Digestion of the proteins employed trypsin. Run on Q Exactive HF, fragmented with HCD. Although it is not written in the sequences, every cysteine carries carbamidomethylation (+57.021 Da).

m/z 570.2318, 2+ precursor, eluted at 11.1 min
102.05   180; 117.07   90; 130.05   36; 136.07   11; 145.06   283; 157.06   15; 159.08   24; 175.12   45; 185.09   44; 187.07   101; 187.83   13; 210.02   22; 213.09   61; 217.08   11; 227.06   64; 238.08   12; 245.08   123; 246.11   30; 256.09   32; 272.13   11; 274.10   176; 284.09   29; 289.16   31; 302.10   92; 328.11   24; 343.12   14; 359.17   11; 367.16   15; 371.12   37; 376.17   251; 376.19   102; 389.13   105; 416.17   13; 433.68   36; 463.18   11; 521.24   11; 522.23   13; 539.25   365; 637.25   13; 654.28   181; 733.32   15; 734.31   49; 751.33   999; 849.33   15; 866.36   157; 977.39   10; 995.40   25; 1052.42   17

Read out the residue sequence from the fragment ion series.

The precursor ion at m/z 570.2318 carries charge 2+, so its neutral mass is 1138.449 Da.

y ladder (C-terminus first), start = water + proton (19.018):
y1 175.12: +156.10 = R
y2 289.16: +114.04 = N
y3 376.19: +87.03 = S
y4 539.25: +163.06 = Y
y5 654.28: +115.03 = D
y6 751.33: +97.05 = P
y7 866.36: +115.03 = D
y8 995.40: +129.04 = E
y9 1052.42: +57.02 = G
Subtracting the last y ion from MH+: 87.04 = S

Take a proton (1.007) as the start and read the b series from the N-terminus:
b2 145.06: +144.05 = maybe G + S; order not shown
b3 274.10: +129.04 = E
b4 389.13: +115.03 = D

Answer: the peptide is SGEDPDYSNR, with calculated mass 1138.453 Da.

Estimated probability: 99%
Fragment annotation:
- 102.05: Imm-E
- 117.07: a2
- 136.07: Imm-Y
- 145.06: b2
- 159.08: internal GE-CO
- 175.12: y1
- 185.09: internal DP-CO
- 187.07: internal GE
- 213.09: internal DP
- 217.08: internal ED-CO
- 227.06: internal ED-H2O
- 245.08: internal ED
- 246.11: a3
- 256.09: b3-H2O
- 272.13: y2-NH3
- 274.10: b3
- 284.09: internal GED-H2O
- 289.16: y2
- 302.10: internal GED
- 328.11: internal DPD
- 359.17: y3-NH3
- 367.16: y6-H2O^2+
- 371.12: b4-H2O
- 376.17: y6^2+
- 376.19: y3
- 389.13: b4
- 433.68: y7^2+
- 463.18: internal PDYS
- 521.24: y4-H2O
- 522.23: y4-NH3
- 539.25: y4
- 637.25: y5-NH3
- 654.28: y5
- 733.32: y6-H2O
- 734.31: y6-NH3
- 751.33: y6
- 849.33: y7-NH3
- 866.36: y7
- 977.39: y8-H2O
- 995.40: y8
- 1052.42: y9